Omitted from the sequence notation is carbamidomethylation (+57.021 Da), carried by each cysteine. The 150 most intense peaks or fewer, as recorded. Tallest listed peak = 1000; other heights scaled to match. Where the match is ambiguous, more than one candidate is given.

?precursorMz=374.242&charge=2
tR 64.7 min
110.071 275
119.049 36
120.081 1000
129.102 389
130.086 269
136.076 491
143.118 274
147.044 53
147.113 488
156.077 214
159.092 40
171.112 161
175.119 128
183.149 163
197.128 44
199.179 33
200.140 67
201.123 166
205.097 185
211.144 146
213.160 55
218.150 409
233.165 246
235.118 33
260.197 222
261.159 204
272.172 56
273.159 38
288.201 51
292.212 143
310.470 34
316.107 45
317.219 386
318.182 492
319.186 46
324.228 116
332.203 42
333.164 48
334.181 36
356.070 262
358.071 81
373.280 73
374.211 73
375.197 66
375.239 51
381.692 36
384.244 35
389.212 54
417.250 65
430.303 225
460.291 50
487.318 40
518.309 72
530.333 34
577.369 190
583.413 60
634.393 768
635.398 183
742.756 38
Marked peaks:
147.113: y1+
218.150: y2+
317.219: y3+
430.303: y4+
577.369: y5+
634.393: y6+
171.112: b2+
318.182: b3+
530.333: b5+
129.102: y1-H2O+
130.086: y1-NH3+
200.140: y2-H2O+
201.123: y2-NH3+
143.118: a2+
205.097: GF internal
213.160: LV internal
233.165: FL-CO internal
261.159: FL internal
417.250: GFLV internal
120.081: F immonium
319.186: b3+ isotope
635.398: y6+ isotope
Putative peptide: LGFLVAK
Match confidence: near certain
Molecular formula: C37H62N8O8; Matched intensity: 64%; Bonds covered: 6 of 6; Observed mass: 746.469 Da; Order not fixed by the main ion series: none

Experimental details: Sample from Homo sapiens. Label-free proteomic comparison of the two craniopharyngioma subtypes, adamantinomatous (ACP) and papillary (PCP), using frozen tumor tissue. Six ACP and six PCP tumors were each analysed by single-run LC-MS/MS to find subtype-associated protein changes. Conditions of this sample: material: tumor tissue; clinical group: adamantinomatous craniopharyngioma. Peptides were generated by digestion with trypsin. The spectra come from Q Exactive Plus, and fragmentation was by HCD.